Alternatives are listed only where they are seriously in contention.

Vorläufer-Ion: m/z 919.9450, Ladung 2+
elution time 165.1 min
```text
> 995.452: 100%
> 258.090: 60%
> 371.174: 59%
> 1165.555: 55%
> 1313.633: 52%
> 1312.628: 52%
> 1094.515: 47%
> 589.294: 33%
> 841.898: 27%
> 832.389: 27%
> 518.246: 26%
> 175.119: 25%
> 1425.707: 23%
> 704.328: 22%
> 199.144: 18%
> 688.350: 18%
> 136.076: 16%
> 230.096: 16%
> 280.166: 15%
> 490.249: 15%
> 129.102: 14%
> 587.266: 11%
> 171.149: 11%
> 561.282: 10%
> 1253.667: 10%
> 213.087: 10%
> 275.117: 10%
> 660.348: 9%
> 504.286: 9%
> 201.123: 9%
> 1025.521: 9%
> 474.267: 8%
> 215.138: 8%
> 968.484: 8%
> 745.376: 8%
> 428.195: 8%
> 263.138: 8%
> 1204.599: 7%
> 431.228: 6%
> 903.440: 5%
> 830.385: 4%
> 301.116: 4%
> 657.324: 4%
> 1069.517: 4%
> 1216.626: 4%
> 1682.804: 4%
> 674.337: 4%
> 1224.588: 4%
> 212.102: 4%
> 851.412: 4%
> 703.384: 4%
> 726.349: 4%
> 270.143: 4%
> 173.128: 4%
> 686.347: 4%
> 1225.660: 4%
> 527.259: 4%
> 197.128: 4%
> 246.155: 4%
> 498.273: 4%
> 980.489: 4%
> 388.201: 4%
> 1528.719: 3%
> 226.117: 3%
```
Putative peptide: GVPC(cam)LFAVYQDASGQAR
Est. probability: 0.99
Formula: C80H123N23O25S
Peaks accounted for:
y9: 995.452
int PC(cam): 258.090
int PC(cam)L: 371.174
y11: 1165.555
y12 iso1: 1313.633
y12: 1312.628
y10: 1094.515
y6: 589.294
y15^2: 841.898
y8: 832.389
y1: 175.119
y13: 1425.707
y7: 704.328
int PC(cam)LFAV: 688.350
immonium Y: 136.076
int PC(cam)-28: 230.096
a2: 129.102
b7: 745.376
int VY: 263.138
y4: 431.228
y15: 1682.804
b6: 674.337
b5: 527.259
int VP: 197.128
y2: 246.155

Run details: Proteins were proteolysed with trypsin. Peptides were fragmented with HCD and the spectra were recorded on Q Exactive.